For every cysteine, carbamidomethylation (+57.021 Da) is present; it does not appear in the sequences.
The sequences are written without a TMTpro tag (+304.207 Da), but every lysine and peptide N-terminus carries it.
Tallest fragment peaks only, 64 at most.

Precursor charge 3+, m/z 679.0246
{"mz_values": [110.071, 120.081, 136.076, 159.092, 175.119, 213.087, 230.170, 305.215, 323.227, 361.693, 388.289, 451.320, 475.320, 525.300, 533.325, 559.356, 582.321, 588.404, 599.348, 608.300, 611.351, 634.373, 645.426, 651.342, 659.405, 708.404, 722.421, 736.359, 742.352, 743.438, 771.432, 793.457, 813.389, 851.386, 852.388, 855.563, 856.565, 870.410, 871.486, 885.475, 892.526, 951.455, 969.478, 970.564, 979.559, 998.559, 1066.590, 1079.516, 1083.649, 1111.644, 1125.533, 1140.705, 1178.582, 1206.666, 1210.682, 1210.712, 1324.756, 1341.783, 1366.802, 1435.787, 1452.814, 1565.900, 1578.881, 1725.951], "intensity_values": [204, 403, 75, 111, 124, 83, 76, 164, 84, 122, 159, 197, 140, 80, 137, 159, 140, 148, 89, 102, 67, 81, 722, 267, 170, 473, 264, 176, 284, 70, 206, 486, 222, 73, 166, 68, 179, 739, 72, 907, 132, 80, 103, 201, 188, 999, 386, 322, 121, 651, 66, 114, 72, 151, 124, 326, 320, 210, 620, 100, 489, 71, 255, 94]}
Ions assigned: y1+ (175.119), y5+ (559.356), y6+ (722.421), y7+ (793.457), y8+ (892.526), y9+ (979.559), y10+ (1066.590), b2+ (525.300), b3+ (582.321), b4+ (742.352), b5+ (813.389), b6+ (870.410), b7+ (969.478), b9-H2O+ (1125.533), Y immonium (136.076), cleaved tag (305.215)
Call: GYGCAGVSSVAYGLLTR
Estimated probability: 99%
Mods: only the fixed ones | Molecular formula: C83[13C]7H144N22[15N]2O27S | Monoisotopic mass: 2034.0529 Da | Precursor mass error: -0.5 ppm | Share of listed intensity explained: 25% | Bonds covered: 12 of 16 | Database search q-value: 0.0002 | Protein's organism: Rattus norvegicus | Observed mass: 2034.052 Da
Probable second peptide in the scan: AVLGPLVGAVDQGTSSTR (3+), giving b2+ (475.320), b3+ (588.404), y6+ (608.300), b4+ (645.426), y7+ (736.359), y8+ (851.386), b6+ (855.563)

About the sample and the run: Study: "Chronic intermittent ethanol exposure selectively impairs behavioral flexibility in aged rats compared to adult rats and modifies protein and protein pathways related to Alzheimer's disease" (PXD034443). Biological source: Rattus norvegicus. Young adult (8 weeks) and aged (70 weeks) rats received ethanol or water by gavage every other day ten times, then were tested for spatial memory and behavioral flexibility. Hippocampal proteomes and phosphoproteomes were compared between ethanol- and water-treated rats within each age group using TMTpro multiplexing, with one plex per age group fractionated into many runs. Recorded for this sample: material: hippocampus; time: aged (70 weeks old at start); tmt mix: ethanol gavage and water gavage rats; fraction: 12. Digested with trypsin. The measurements were made on Q Exactive HF.